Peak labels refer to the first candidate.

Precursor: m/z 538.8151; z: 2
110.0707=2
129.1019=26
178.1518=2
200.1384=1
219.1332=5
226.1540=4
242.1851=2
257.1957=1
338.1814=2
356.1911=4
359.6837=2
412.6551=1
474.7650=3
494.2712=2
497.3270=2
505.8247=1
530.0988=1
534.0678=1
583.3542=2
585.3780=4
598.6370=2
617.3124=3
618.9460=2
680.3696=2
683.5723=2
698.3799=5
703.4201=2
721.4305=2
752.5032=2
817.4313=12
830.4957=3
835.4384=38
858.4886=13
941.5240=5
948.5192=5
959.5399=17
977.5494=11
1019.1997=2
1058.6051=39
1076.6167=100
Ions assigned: 219.1332 = y2+ +TV | 356.1911 = y3+ +H | 583.3542 = y5+ +KV | 698.3799 = y6+ +D | 835.4384 = y7+ +H | 948.5192 = y8+ +L | 474.7650 = y8++ | 242.1851 = b2+ +KL | 494.2712 = b4+ +HD | 721.4305 = b6+ +KV | 858.4886 = b7+ +H | 959.5399 = b8+ +T | 338.1814 = y3-H2O+ | 680.3696 = y6-H2O+ | 817.4313 = y7-H2O+ | 703.4201 = b6-H2O+ | 941.5240 = b8-H2O+ | 830.4957 = a7+ | 1076.6167 = precursor+ | 110.0707 = immonium H
Proposed peptides: {"KLHDKVHTV": "99%"}
Mods: none
Calculated monoisotopic mass: 1075.6138 Da
Intensity explained: 67%
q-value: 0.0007
From protein: Propionyl-CoA carboxylase alpha chain, mitochondrial (PCCA, P05165)
Location: 564-572
Order taken from the database: K5-V6

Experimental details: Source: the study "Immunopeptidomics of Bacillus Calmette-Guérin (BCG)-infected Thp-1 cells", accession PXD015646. The sample: organism: Homo sapiens infected with Mycobacterium bovis BCG; strain: THP-1; material: macrophage-like cells (PMA-differentiated); treatment: infection with BCG-GFP; extract: HLA class I-bound peptides (W6/32 immunoprecipitation); fraction: pooled even HPLC fractions. These peptides were analyzed without prior protease digestion. Data were collected on Orbitrap Fusion Lumos.